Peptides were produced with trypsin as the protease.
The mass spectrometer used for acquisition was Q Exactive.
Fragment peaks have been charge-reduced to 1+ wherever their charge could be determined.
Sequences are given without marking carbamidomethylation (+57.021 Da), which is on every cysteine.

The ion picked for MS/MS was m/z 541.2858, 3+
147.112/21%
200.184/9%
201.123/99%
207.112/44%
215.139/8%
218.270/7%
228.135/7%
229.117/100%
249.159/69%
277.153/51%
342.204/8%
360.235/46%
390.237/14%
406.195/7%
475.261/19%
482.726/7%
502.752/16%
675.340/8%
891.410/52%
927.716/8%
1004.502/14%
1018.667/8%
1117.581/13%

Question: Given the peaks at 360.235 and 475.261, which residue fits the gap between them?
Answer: Observed difference: 115.026. Matching residue: asparagine (N) with deamidation. Residue mass: 115.027.

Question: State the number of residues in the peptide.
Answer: A total of 14 residues.

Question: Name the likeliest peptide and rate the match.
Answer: VELYLLSEAEN(+0.98)GRK
ID confidence: confident
Could also be: none

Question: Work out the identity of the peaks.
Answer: y1 147.112; y3 360.235; y4 475.261; y6 675.340; y8 891.410; y9 1004.502; y9 2+ 502.752; y10 1117.581; b2 229.117; b3 342.204; a2 201.123; int LY-CO 249.159; int LY 277.153; int LYL 390.237; int ELY 406.195

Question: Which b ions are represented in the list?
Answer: b2 and b3.

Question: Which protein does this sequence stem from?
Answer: protein-synthesizing GTPase (tufm-2, G5EDF5), residues 336 to 349.

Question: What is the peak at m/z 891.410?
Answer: m/z 891.410 represents y8, namely the last 8 residues (SEAENGRK), charge 1+.

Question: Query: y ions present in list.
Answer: y1, y3, y4, y6, y8, y9 and y10.